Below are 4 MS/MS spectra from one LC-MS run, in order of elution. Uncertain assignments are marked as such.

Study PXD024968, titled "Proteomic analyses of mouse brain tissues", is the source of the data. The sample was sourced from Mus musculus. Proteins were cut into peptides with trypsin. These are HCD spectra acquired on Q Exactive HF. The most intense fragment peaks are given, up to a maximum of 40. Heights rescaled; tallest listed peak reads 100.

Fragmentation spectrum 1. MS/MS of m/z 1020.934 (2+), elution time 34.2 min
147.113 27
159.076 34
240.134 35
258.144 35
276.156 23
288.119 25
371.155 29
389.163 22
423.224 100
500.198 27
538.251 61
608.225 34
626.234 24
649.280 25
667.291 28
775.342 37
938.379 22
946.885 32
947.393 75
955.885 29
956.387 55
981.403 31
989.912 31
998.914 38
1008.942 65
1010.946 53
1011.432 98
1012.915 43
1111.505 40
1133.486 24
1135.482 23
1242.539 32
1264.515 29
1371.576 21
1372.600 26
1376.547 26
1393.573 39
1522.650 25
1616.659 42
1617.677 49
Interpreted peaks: 147.113 = y1+ +K, 276.156 = y2+ +E, 423.224 = y3+ +F, 538.251 = y4+ +D, 667.291 = y5+ +E, 1111.505 = y9+, 1242.539 = y10+ +M, 1371.576 = y11+ +E, 159.076 = b2+ +SA, 288.119 = b3+ +E, 389.163 = b4+ +T, 258.144 = y2-H2O+, 649.280 = y5-H2O+, 371.155 = b4-H2O+
Leading candidate: SAETEKEMANMKEDFEK and an aluminium ion in place of three protons (+23.958 Da), position not fixed by the fragments, probability 0.90

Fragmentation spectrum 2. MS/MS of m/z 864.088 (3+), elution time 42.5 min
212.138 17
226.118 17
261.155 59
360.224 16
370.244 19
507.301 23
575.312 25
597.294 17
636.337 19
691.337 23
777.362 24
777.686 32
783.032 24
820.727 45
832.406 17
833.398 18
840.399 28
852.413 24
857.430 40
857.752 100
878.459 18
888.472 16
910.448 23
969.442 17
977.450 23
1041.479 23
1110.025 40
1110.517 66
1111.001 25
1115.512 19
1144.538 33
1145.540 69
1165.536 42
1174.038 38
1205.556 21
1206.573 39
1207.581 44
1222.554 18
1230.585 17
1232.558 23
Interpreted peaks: 261.155 = y2+ +NK, 360.224 = y3+ +V, 575.312 = y5+ +SQ, 888.472 = y8+ +IAE, 1111.001 = y19++, 370.244 = b3+ +KIQ, 507.301 = b4+ +H, 636.337 = b5+ +E, 878.459 = b7+ +LE, 1207.581 = b10+ +EAE, 1165.536 = b20++, 1222.554 = b21++ +N, 969.442 = y17-NH3++
Leading candidate: KIQHELEEAEERADIAESQVNK with an aluminium ion in place of three protons (+23.958 Da) (unlocalised), probability 0.20; alternatively KLQHELEEAEERADIAESQVNK with an aluminium ion in place of three protons (+23.958 Da) (unlocalised), probability 0.20
These differ only by I and L, which have the same mass.

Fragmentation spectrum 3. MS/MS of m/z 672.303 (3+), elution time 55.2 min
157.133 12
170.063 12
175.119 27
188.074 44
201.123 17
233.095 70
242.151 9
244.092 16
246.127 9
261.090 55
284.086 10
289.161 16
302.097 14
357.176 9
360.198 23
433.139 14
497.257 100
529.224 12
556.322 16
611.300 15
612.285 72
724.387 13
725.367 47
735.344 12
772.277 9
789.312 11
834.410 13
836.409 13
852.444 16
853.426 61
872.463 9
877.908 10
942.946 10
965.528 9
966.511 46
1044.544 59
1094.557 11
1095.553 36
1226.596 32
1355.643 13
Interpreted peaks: 175.119 = y1+ +R, 289.161 = y2+ +N, 360.198 = y3+ +A, 497.257 = y4+ +H, 612.285 = y5+ +N[Deamidated], 725.367 = y6+ +L, 853.426 = y7+ +Q, 966.511 = y8+ +I, 1095.553 = y9+ +E, 1226.596 = y10+ +M, 1355.643 = y11+ +E, 735.344 = y12++ +N, 877.908 = y15++ +GDL, 261.090 = b2+ +ME, 433.139 = b4+ +GD, 789.312 = b7+ +LNE, 772.277 = b7-NH3+, 233.095 = a2+, 242.151 = internal-IQ, 244.092 = internal-NE, 284.086 = internal-EGD-H2O, 302.097 = internal-EGD, 357.176 = internal-LNE
Leading candidate: MEGDLNEMEIQLN[Deamidated]HANR, probability 0.95
Theoretical neutral mass: 2013.8884 Da; Matched intensity: 71%; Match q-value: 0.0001; Residues the ladder does not order: M1-E2, G3-D4

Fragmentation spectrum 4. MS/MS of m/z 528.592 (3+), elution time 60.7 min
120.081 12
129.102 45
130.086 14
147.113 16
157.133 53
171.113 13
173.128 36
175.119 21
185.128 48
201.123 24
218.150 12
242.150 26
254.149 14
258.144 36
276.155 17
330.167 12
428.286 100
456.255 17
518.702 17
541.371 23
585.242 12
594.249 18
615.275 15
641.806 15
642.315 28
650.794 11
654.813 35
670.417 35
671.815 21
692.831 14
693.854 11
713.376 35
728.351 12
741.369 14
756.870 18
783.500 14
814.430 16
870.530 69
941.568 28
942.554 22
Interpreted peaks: 147.113 = y1+ +K, 276.155 = y2+ +E, 615.275 = y10++, 671.815 = y11++ +L, 756.870 = y13++ +GL, 242.150 = b3+ +AGL, 654.813 = b12++, 129.102 = y1-H2O+, 130.086 = y1-NH3+, 258.144 = y2-H2O+
Leading candidate: AGLLGTLEEMRDEK plus a sodium ion in place of a proton (+21.982 Da), site not determined, probability 0.40